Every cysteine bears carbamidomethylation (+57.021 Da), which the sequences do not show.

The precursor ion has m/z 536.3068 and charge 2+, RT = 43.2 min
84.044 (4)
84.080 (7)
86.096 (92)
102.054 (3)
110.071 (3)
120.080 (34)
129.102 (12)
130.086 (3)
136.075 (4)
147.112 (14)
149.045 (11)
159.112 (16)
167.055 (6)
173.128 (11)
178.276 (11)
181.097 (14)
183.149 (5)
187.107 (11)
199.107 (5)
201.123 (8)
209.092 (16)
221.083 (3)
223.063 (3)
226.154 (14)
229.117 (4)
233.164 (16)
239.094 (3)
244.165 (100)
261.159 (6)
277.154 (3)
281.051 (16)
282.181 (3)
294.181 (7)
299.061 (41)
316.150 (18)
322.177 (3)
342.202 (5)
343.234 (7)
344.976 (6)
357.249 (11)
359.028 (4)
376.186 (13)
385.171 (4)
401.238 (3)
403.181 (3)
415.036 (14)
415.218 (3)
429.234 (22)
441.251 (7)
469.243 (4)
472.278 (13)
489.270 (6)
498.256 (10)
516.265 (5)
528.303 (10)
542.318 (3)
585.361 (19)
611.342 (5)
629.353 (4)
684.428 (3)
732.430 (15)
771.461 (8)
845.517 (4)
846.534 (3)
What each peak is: 147.112 y1+ | 244.165 y2+ | 357.249 y3+ | 472.278 y4+ | 585.361 y5+ | 732.430 y6+ | 845.517 y7+ | 129.102 y1-H2O+ | 130.086 y1-NH3+ | 226.154 y2-H2O+ | 209.092 b2-H2O+ | 322.177 b3-H2O+ | 469.243 b4-H2O+ | 102.054 a1+ | 199.107 a2+ | 201.123 internal LD-CO | 229.117 internal LD | 233.164 internal LF-CO | 261.159 internal LF | 342.202 internal LDL | 376.186 internal FLD | 489.270 internal LFLD | 84.044 Imm-E-H2O | 84.080 Imm-K-NH3 | 86.096 Imm-L/I | 120.080 Imm-F
Interpretation: EPLFLDLPK [0.99]
Calculated monoisotopic mass: 1070.6012 Da
Error: -2.0 ppm
Matched intensity: 58%
Cleavages seen: 7 of 8
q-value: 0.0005
Protein's organism: Homo sapiens
Observed mass: 1070.599 Da
Residues whose order the peaks leave open: E1-P2

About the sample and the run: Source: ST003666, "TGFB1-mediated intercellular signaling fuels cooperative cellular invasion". Sample: Homo sapiens. Sample conditions: material: conditioned medium; strain: follower subpopulation. Protease: trypsin. The instrument was Thermo Orbitrap Fusion Lumos Tribrid, and the fragmentation method was HCD.